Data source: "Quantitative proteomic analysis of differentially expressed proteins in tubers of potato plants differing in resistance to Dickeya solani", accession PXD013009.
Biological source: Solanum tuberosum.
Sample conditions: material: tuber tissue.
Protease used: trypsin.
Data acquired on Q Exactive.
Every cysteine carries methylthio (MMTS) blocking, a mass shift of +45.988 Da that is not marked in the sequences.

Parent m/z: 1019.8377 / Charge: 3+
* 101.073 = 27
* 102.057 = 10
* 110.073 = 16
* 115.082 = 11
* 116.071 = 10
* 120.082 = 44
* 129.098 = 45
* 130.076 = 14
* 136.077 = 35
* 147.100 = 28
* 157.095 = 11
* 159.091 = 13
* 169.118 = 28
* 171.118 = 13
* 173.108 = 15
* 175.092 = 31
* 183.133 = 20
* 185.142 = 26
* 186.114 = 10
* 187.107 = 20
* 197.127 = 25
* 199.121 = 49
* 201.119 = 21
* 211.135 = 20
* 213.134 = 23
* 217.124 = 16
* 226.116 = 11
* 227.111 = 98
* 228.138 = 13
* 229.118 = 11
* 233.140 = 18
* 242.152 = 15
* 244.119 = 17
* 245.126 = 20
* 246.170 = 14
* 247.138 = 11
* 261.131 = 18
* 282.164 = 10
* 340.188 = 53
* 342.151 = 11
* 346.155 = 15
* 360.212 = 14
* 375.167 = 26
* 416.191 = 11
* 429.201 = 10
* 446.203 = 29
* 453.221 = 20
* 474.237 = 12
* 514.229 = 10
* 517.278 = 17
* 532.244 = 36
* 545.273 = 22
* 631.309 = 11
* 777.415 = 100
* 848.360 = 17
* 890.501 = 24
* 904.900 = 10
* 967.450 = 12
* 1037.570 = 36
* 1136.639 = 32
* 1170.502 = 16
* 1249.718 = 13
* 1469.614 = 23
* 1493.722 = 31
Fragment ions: imm(H) 110.073 | y2-17^2+ 115.082 | imm(F) 120.082 | b2 228.138 | internal PEL 340.188 | internal PFTAD 532.244 | internal PFTADV 631.309 | y7 777.415 | b16^2+ 848.360 | y8 890.501 | b17^2+ 904.900 | b9 967.450 | y9 1037.570 | y10 1136.639 | y11 1249.718 | b14 1469.614
First choice: LNSSEGHLESNEGDPELIVFIPFTADVK, high, 90%
Mass error: -2.2 ppm
Intensity explained: 31%
Stretches of unproven order: L1-N2, S3-E9, S10-D14, P15-E16, P22-K28
Probable co-eluting peptide: VPYNAPLIQFSSWMGGDR [z=2] - b2 197.127 | b4 474.237 | b5 545.273 | y10 1170.502 | y13 1493.722